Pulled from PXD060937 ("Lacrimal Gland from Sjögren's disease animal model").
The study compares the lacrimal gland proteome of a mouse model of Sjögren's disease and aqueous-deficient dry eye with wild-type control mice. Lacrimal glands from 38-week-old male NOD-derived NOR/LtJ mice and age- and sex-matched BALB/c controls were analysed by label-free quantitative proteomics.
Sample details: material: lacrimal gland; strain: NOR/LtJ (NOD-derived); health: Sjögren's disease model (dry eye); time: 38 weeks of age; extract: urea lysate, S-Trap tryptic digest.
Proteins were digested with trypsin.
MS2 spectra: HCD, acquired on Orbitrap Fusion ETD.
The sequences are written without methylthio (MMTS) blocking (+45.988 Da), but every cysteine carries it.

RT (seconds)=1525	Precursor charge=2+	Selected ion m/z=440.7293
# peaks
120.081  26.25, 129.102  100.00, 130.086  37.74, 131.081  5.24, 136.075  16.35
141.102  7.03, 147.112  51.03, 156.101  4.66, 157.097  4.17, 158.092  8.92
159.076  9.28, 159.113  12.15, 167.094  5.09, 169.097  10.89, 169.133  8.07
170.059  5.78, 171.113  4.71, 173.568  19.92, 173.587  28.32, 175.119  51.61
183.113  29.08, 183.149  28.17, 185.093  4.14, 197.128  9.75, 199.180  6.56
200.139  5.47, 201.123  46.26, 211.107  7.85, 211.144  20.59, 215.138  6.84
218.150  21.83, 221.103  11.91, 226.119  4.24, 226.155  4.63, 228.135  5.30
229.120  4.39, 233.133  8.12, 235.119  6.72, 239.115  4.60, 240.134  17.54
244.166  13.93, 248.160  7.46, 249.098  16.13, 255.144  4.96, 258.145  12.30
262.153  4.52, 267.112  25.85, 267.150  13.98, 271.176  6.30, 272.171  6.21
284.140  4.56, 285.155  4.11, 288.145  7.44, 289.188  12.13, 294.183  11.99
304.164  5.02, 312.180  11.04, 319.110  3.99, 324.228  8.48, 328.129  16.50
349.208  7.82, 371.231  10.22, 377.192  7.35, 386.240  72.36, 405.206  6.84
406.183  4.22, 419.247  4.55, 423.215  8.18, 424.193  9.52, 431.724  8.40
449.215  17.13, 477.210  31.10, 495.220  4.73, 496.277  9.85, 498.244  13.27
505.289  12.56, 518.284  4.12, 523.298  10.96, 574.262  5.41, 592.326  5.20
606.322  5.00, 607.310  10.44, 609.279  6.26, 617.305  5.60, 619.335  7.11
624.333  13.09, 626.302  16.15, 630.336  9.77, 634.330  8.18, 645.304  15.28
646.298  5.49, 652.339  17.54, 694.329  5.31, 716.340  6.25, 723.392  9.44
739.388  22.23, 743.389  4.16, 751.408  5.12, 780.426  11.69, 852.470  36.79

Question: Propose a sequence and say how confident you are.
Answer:
1) EVEHPAAK [secure]

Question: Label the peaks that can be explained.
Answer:
y1	147.112
y2	218.150
y3	289.188
y4	386.240
y5	523.298
y5++	262.153
y6	652.339
y7	751.408
b2	229.120
b4	495.220
y1-H2O	129.102
y1-NH3	130.086
y2-H2O	200.139
y3-H2O	271.176
y6-H2O	634.330
b2-H2O	211.107
b4-H2O	477.210
b5-H2O	574.262
b6-H2O	645.304
b7-H2O	716.340
a2	201.123
prec-H2O++	431.724
internal PAA	240.134
internal HPAA	377.192

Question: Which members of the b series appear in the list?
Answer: b2 and b4.

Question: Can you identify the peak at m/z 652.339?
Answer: mz=652.339; ion=y6; description=the last 6 residues (EHPAAK), charge 1+